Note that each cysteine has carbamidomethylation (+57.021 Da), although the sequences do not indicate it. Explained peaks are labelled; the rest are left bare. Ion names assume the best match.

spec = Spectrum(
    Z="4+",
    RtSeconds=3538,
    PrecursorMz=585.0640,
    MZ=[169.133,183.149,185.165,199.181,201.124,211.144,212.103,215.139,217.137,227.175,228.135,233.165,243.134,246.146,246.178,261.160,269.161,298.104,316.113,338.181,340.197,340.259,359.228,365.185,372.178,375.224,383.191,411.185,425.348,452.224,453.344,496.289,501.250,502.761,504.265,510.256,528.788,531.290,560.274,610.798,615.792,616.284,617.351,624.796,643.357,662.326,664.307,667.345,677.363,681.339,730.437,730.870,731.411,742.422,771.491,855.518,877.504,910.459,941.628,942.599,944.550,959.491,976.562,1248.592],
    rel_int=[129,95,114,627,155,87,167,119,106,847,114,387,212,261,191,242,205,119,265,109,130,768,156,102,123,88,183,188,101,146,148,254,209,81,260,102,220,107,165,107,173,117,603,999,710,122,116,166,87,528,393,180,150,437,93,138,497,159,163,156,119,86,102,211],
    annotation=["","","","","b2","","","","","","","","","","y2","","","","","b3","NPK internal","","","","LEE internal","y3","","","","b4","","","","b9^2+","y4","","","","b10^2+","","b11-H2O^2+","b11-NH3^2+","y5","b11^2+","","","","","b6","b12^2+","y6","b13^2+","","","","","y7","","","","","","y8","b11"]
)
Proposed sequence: VTHNPKPTEDEIVFILEEVK [99%]
Calculated mass: 2336.2264 Da | Intensity explained: 36% | Bond coverage: 14 of 19 | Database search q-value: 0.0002 | Organism: Psylliodes chrysocephalus | Measured neutral mass: 2336.227 Da | Order not shown by the fragments: V1-T2, P5-K6, P7-E9, V19-K20

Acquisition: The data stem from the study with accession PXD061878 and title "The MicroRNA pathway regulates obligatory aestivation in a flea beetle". organism=Psylliodes chrysocephalus. Sample conditions: material: whole body, adult females (pool of 4). Digest: trypsin. Measured on Q Exactive (HCD).